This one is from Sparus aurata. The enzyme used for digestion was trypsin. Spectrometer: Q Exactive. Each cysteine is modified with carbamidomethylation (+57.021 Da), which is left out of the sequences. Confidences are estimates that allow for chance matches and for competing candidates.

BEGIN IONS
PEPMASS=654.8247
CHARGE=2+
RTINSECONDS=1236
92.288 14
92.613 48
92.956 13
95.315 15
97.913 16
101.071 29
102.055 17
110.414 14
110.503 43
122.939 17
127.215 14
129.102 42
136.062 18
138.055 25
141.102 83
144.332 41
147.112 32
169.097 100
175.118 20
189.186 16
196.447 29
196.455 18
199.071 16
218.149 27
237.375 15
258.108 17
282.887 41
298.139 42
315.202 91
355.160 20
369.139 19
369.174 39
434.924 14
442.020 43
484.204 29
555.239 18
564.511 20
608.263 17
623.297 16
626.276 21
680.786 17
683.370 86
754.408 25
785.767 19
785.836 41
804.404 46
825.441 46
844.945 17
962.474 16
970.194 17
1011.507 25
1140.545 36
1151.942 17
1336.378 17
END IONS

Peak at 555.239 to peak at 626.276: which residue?
The distance between the peaks is 71.037, which fits the residue mass of alanine (A), 71.037.

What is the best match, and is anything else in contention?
{"PAEGEAAPAAEPAK": 0.99}

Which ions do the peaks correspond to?
102.055 imm E, 129.102 y1-H2O+, 141.102 a2+, 147.112 y1+, 169.097 b2+, 218.149 y2+, 258.108 internal-AEG, 298.139 b3+, 315.202 y3+, 355.160 b4+, 369.174 internal-EAAP, 484.204 b5+, 555.239 b6+, 608.263 b7-H2O+, 626.276 b7+, 683.370 y7+, 754.408 y8+, 825.441 y9+, 1011.507 y11+, 1140.545 y12+

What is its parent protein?
Myristoylated alanine-rich C-kinase substrate (marcksa, A0A671UES0), residues 204 to 217.

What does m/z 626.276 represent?
m/z 626.276 corresponds to b7+, i.e. the first 7 residues (PAEGEAA), charge 1+.